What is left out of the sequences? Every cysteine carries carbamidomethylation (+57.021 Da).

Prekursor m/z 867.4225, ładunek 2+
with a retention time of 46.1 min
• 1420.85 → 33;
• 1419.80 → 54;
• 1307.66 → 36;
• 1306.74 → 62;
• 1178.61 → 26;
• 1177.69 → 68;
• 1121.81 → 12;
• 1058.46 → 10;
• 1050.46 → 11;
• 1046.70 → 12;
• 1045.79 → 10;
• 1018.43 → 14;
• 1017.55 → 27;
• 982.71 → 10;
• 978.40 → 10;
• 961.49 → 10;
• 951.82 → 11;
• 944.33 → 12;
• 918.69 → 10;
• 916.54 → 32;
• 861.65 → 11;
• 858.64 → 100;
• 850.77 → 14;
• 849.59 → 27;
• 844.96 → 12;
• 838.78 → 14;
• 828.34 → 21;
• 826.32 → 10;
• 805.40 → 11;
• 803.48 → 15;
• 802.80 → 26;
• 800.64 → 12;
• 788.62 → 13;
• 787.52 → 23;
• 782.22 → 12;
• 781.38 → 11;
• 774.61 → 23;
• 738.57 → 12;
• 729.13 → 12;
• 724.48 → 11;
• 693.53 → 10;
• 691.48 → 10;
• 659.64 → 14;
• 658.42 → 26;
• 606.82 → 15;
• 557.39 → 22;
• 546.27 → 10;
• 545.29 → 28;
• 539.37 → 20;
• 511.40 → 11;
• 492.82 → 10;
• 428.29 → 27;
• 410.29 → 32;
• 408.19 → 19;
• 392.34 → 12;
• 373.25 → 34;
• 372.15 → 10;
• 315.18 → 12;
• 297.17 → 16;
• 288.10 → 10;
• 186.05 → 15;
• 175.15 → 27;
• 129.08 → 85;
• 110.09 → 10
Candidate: EGKLECTEELGDVVR 99%
Mass error: +0.2 ppm | Explained intensity: 58% | Backbone bonds with an ion: 11 of 14 | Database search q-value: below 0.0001 | Observed mass: 1732.830 Da | Residues whose order the peaks leave open: E1-G2, G11-D12
What each peak is: 858.64: parent-H2O(2+), 1177.69: y10, 1306.74: y11, 1419.80: y12, 1307.66: y11 M+1, 373.25: y3, 1420.85: y12 M+1, 916.54: y8, 410.29: b4-H2O, 545.29: y5, 428.29: b4, 175.15: y1, 1017.55: y9, 658.42: y6, 1178.61: y10 M+1, 774.61: y13(2+), 787.52: y7, 557.39: b5, 539.37: b5-H2O, 297.17: b3-H2O, 1018.43: y9 M+1, 788.62: y7 M+1, 315.18: b3, 546.27: y5 M+1, 1058.46: b9-H2O

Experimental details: Organism(s): Toxoplasma gondii. Digestion was done with trypsin. Instrument = Orbitrap Eclipse. Fragment tolerance: 0.5 m/z.